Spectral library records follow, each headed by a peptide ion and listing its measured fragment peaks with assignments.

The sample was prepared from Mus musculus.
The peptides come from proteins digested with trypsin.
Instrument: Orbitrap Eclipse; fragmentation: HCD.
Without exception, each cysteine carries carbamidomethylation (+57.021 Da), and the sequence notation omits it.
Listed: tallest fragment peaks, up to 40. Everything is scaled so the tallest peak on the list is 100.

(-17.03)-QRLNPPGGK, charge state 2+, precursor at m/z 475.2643
495.268=100 = b4 / 129.102=56 = y1-H2O /
455.262=45 = y5 / 84.081=37 = immonium K-NH3 /
86.096=37 = immonium L/I / 210.025=36 /
358.209=26 = y4 / 178.053=26 /
204.134=20 = y2 / 746.395=20 = b7 /
803.415=19 = b8 / 147.113=18 = y1 /
136.076=17 / 592.320=16 = b5 /
130.086=16 = y1-NH3 / 821.427=14 /
416.225=14 / 175.119=12 /
84.044=12 = a1 / 268.140=11 = b2 /
127.050=10 / 718.400=10 = a7 /
467.272=10 = a4 / 101.071=9 = immonium Q /
775.418=9 = a8 / 181.659=9 /
120.081=9 / 209.092=8 /
160.042=8 / 102.055=8 /
466.751=7 = precursor-NH3²⁺ / 186.123=7 = y2-H2O /
437.252=7 / 302.150=7 /
327.167=7 / 246.080=6 /
261.156=6 = y3 / 558.301=6 /
466.257=6 = precursor-H2O²⁺ / 265.119=6
Estimated confidence: 99%

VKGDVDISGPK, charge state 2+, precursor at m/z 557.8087
129.104=100 = y1-H2O / 888.464=80 /
508.784=67 / 887.461=24 = y9 /
84.082=16 = immonium K-NH3 / 500.270=13 /
388.226=9 = y4 / 716.413=8 /
508.284=8 = y10²⁺ / 301.192=8 = y3 /
228.174=7 = b2 / 244.169=6 = y2 /
831.441=5 / 129.092=5 /
501.311=5 = y5 / 711.391=4 /
617.343=4 / 1016.557=4 /
86.097=4 = immonium L/I / 499.776=4 /
604.351=4 / 715.408=3 = y7 /
616.339=3 = y6 / 540.800=3 /
129.087=3 / 226.158=3 = y2-H2O /
243.083=2 / 387.159=2 /
183.152=2 / 175.121=2 /
400.262=2 / 870.456=2 /
326.159=2 / 147.115=2 = y1 /
211.147=2 = b2-NH3 / 434.244=2 /
506.271=2 / 110.073=2 /
272.175=2 / 830.439=2 = y8
Estimated confidence: 99%

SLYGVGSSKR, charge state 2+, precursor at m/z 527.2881
129.102=100 / 173.128=100 = a2 /
690.397=99 = y7 / 853.462=91 = y8 /
136.075=90 = immonium Y / 86.096=84 = immonium L/I /
427.233=82 = y8²⁺ / 534.305=77 = y5 /
370.690=76 / 177.102=69 /
643.324=64 / 84.080=52 = immonium K-NH3 /
740.377=43 / 143.118=41 /
175.119=38 = y1 / 399.202=36 /
201.124=34 = b2 / 372.226=30 /
633.375=27 = y6 / 345.701=25 = y7²⁺ /
700.347=23 / 322.163=22 /
147.113=22 / 120.081=18 /
84.044=18 / 141.102=18 /
592.318=18 / 550.796=18 /
181.635=18 / 431.239=17 /
130.086=17 / 178.053=17 /
333.193=16 / 797.397=15 /
226.119=15 / 491.929=13 /
497.326=13 / 101.071=12 /
728.366=12 / 221.092=12 = int YG
Estimated confidence: 99%

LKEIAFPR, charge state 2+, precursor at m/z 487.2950
129.102=100 / 732.403=83 = y6 /
86.096=57 = immonium L/I / 178.053=45 /
731.404=34 / 603.361=29 = y5 /
618.320=24 / 215.139=22 = int EI-CO /
84.081=22 = immonium K-NH3 / 430.753=19 = y7²⁺ /
490.278=19 = y4 / 243.134=19 = int EI /
860.458=16 / 120.081=14 = immonium F /
242.186=13 = b2 / 175.119=11 = y1 /
160.043=10 / 371.229=10 = b3 /
147.113=10 / 210.025=9 /
255.145=9 = y2-NH3 / 136.076=9 /
84.044=9 = immonium E-H2O / 260.197=8 /
102.055=8 = immonium E / 92.016=7 /
714.392=7 = y6-H2O / 422.240=6 = y7-NH3²⁺ /
244.064=6 / 272.172=6 = y2 /
130.086=6 / 113.071=6 /
187.144=6 / 419.241=6 = y3 /
106.032=5 / 286.140=5 /
201.123=5 / 531.289=5 /
110.071=5 / 115.021=4
Estimated confidence: 99%